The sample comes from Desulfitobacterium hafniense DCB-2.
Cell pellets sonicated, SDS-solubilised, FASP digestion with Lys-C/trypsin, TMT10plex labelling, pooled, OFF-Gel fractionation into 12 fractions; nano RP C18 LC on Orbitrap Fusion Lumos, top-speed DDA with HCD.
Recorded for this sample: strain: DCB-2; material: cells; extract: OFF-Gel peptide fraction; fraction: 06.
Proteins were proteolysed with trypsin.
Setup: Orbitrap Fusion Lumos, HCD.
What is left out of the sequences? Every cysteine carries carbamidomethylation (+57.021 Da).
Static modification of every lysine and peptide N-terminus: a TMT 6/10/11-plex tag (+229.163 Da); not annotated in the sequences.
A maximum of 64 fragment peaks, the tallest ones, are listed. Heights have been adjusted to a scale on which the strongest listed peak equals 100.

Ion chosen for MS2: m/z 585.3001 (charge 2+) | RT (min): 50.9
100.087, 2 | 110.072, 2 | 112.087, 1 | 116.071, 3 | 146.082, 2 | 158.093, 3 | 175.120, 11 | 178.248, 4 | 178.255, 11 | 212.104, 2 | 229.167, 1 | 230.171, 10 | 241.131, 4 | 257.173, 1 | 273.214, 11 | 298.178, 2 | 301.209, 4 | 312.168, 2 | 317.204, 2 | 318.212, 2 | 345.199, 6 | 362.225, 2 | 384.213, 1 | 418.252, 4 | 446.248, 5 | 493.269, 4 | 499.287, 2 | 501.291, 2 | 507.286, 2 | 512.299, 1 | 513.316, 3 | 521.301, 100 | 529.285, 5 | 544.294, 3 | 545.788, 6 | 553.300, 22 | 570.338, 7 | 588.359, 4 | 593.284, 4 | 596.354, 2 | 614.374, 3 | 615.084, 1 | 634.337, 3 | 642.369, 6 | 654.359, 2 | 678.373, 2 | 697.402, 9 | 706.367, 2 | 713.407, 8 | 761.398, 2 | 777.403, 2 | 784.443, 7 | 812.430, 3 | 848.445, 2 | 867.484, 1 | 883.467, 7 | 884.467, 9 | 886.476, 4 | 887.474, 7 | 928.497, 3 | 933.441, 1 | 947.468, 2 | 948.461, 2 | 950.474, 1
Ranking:
1) DTM[+15.9949]IAAM[+15.9949]R (0.90)
Monoisotopic mass: 1168.5783 Da | Mass error: +6.3 ppm | Explained intensity: 31% | Cleavages seen: 7 of 7 | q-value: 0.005 | From protein: 2-dehydropantoate 2-reductase (Dhaf_3165, B8G1D5) | Residues: 215-222 | Taxon: Desulfitobacterium hafniense
Assignments: 112.087 is R-NH3 immonium | 158.093 is y1-NH3 | 175.120 is y1 | 230.171 is tag ion | 317.204 is a1 | 345.199 is b1 | 418.252 is a2 | 446.248 is b2 | 513.316 is y5-CH4SO | 529.285 is b3-CH4SO | 553.300 is precursor-CH4SO^2 | 593.284 is b3 | 642.369 is b4-CH4SO | 678.373 is a4 | 706.367 is b4 | 713.407 is b5-CH4SO | 761.398 is y7-CH4SO | 777.403 is b5 | 784.443 is b6-CH4SO | 848.445 is b6